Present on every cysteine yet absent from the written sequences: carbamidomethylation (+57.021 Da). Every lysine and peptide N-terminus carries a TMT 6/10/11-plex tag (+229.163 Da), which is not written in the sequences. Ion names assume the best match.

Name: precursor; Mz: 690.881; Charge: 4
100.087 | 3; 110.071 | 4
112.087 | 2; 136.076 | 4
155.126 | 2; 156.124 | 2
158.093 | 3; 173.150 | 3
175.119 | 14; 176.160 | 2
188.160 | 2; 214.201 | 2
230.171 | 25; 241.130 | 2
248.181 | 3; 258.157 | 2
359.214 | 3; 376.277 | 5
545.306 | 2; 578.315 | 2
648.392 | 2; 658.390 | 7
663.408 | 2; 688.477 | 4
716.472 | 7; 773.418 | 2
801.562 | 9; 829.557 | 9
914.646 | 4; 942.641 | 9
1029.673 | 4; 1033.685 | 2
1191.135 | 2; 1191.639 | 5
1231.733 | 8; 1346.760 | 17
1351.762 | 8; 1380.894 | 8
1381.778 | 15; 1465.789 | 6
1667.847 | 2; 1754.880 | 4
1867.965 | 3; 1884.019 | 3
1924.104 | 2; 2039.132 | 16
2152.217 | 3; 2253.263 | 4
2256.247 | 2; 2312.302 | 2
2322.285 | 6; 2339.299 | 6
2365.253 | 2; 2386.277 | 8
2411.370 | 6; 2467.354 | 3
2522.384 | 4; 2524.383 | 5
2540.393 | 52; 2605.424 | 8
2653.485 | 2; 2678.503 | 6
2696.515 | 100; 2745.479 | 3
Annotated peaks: 175.119 y1, 359.214 b1, 716.472 b2, 829.557 b3, 942.641 b4, 1029.673 b5, 1231.733 b7, 1346.760 b8, 1924.104 b11, 2039.132 b12, 2152.217 b13, 2253.263 b14, 158.093 y1-17, 258.157 y2-64, 545.306 y5-64, 658.390 y6-64, 773.418 y7-64, 1465.789 y11-64, 1667.847 y13-64, 1754.880 y14-64, 1867.965 y15-64, 2322.285 b15-18, 688.477 a2, 801.562 a3, 914.646 a4, 112.087 Imm-R-17, 136.076 Imm-Y, 230.171 whole tag
Rank 1: EKILSSDDYGKDLTSVM(ox)R
ID confidence: near certain, 99%
PTMs: oxidation on M17
Elemental formula: C111[13C]12H205N26[15N]3O39S
Calculated monoisotopic mass: 2759.4984 Da
Matched intensity: 38%
Backbone bonds with an ion: 12 of 17
Protein match: Spectrin beta chain, non-erythrocytic 1 (SPTBN1, Q01082)
Residues: 658-675
Neutral mass: 2759.495 Da

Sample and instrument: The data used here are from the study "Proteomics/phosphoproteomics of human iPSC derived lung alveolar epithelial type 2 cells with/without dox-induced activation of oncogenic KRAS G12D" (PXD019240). Sample species: Homo sapiens. The proteins were cleaved with trypsin. Measurements were performed with Q Exactive HF-X as the instrument. Charge deconvolution was applied to those fragments whose charge was readable.